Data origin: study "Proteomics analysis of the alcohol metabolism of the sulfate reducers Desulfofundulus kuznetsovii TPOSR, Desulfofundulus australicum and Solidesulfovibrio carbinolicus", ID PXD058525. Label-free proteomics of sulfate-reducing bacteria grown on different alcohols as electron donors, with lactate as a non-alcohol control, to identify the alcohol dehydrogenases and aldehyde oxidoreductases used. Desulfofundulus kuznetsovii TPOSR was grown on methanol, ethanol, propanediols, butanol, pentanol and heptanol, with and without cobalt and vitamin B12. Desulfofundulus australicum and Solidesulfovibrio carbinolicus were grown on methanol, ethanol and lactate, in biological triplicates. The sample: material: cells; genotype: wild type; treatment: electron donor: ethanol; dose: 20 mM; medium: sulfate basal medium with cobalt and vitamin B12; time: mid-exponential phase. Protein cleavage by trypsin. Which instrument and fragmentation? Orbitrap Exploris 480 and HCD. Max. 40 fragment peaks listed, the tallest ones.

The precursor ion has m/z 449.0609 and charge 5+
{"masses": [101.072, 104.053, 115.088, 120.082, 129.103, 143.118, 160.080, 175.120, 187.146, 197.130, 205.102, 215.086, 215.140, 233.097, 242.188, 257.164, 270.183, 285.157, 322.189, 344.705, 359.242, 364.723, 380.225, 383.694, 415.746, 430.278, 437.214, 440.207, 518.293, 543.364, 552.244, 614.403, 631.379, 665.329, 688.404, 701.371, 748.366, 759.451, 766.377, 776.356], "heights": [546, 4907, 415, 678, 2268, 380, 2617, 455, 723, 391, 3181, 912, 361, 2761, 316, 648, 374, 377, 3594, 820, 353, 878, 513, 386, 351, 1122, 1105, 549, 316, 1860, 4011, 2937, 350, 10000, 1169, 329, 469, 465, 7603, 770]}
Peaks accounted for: 631.379 is y6, 688.404 is y7, 344.705 is y7^2, 759.451 is y8, 380.225 is y8^2, 415.746 is y9^2, 242.188 is b2, 129.103 is y1-H2O, 101.072 is imm. Q, 120.082 is imm. F
Proposed peptide: IKPDLQFVKDVQAAGGEAVKK (high, 90%)
Chemical formula: C101H169N27O30 | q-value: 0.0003 | Measured neutral mass: 2240.268 Da | Order taken from the database: I1-K2, P3-Q12, G16-K21
Probable second peptide in the scan: GGGLALAALR/2 at m/z 449.78, with 175.120 is y1, 285.157 is b4, 359.242 is y3, 430.278 is y4, 543.364 is y5, 614.403 is y6